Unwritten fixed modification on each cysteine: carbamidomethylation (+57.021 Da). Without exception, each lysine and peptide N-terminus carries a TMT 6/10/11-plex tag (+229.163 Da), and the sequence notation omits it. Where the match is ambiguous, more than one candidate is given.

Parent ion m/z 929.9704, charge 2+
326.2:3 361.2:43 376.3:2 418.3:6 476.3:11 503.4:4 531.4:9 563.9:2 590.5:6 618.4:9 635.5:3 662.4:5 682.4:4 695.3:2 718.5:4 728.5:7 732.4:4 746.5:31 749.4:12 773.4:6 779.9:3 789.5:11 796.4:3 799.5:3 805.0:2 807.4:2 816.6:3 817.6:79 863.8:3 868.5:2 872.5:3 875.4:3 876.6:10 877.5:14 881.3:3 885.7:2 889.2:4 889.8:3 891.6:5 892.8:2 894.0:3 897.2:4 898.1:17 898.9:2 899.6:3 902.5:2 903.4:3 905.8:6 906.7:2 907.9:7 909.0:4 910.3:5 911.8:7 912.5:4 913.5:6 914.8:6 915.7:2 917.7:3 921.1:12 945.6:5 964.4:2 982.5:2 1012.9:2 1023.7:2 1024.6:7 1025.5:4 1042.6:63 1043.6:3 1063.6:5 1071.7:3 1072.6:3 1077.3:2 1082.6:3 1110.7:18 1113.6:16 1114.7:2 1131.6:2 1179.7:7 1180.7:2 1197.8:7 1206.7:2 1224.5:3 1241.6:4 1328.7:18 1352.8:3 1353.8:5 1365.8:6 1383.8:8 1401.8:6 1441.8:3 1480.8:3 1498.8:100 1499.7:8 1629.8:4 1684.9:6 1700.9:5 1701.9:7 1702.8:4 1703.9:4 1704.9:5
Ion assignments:
- 476.3: y(4)
- 662.4: y(5) +W
- 749.4: y(6) +S
- 945.6: y(8) +PV
- 1042.6: y(9) +P
- 1113.6: y(10) +A
- 1241.6: y(11) +Q
- 1328.7: y(12) +S
- 1441.8: y(13) +L
- 1498.8: y(14) +G
- 418.3: b(2) +MG
- 531.4: b(3) +L
- 618.4: b(4) +S
- 746.5: b(5) +Q
- 817.6: b(6) +A
- 1110.7: b(9) +PPV
- 1197.8: b(10) +S
- 1383.8: b(11) +W
- 1684.9: b(14) +N[Deamidated]GE
- 732.4: y(6)-NH3
- 1024.6: y(9)-H2O
- 728.5: b(5)-H2O
- 799.5: b(6)-H2O
- 1179.7: b(10)-H2O
- 1365.8: b(11)-H2O
- 503.4: a(3)
- 590.5: a(4)
- 718.5: a(5)
- 789.5: a(6)
- 361.2: y(3) or b(1)
- 921.1: parent-H2O++
- 1043.6: y(9) M+1
- 1114.7: y(10) M+1
- 1499.7: y(14) M+1
Peptide: MGLSQAPPVSWN[Deamidated]GER (90%)
Molecular formula: C78[13C]4H128N21[15N]O25S
Monoisotopic mass: 1857.9246 Da
Mass error: +0.9 ppm
Share of listed intensity explained: 67%
Backbone bonds with an ion: 11 of 14
Protein: Ubiquitin carboxyl-terminal hydrolase 36 (USP36, Q9P275)
Protein positions: 1007-1021
Taxon: Homo sapiens

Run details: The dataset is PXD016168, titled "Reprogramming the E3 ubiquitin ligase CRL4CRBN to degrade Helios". The sample under study is from Homo sapiens. Conditions of this sample: run type: fraction series; strain: Jurkat; material: cells; health: T-cell acute lymphoblastic leukemia cell line; time: 4 hours; tmt channels: vehicle (DMSO) x3, ALV1 1 µM, ALV2 1 µM; fraction: 11. The digestion used trypsin. The mass spectrometer used was Orbitrap Fusion Lumos, with CID as the fragmentation method. Fragment masses are of low resolution, good to about 0.5 m/z.